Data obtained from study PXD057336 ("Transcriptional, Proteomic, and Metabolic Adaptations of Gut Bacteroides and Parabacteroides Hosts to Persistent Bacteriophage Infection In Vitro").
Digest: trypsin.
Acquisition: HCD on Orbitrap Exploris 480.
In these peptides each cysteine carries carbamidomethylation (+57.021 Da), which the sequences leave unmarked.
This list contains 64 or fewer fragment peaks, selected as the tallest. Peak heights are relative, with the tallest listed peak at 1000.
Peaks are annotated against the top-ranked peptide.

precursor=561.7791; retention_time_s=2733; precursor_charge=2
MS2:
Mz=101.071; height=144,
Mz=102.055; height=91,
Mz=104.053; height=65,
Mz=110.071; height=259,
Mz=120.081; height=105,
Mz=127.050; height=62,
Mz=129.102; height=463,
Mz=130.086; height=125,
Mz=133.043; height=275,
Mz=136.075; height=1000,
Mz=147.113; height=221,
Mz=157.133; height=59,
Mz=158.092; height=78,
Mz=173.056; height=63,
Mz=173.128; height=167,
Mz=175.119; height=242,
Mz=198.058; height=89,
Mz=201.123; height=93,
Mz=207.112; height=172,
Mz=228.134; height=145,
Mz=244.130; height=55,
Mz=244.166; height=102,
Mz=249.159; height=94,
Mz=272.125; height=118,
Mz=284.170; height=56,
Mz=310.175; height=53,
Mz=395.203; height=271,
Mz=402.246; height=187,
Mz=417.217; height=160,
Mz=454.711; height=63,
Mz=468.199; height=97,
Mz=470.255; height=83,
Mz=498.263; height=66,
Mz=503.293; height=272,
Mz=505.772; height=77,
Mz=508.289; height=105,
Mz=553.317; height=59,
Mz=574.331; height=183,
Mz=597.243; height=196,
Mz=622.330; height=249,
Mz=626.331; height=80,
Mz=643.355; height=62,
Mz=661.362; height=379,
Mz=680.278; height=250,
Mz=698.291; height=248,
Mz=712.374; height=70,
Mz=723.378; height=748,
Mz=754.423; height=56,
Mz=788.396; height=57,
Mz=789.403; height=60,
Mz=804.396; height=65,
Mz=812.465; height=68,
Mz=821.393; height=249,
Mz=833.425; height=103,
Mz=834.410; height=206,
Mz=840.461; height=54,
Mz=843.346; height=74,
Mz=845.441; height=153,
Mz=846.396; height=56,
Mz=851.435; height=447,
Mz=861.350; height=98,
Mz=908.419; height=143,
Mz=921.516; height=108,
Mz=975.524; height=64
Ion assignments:
- 175.119: y1
- 395.203: y3
- 508.289: y4
- 622.330: y5
- 723.378: y6
- 851.435: y7
- 173.056: b2
- 272.125: b3
- 158.092: y1-NH3
- 833.425: y7-H2O
- 834.410: y7-NH3
- 417.217: y7-H2O 2+
- 244.130: a3
- 101.071: imm Q
- 136.075: imm Y
Candidate sequences: {"GDVQTNLGYR": 0.99}
Calculated monoisotopic mass: 1121.5465 Da
Error: -2.6 ppm
Explained intensity: 38%
Bonds covered: 7 of 9
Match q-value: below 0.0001
Observed mass: 1121.544 Da
Order not shown by the fragments: G1-D2, G8-Y9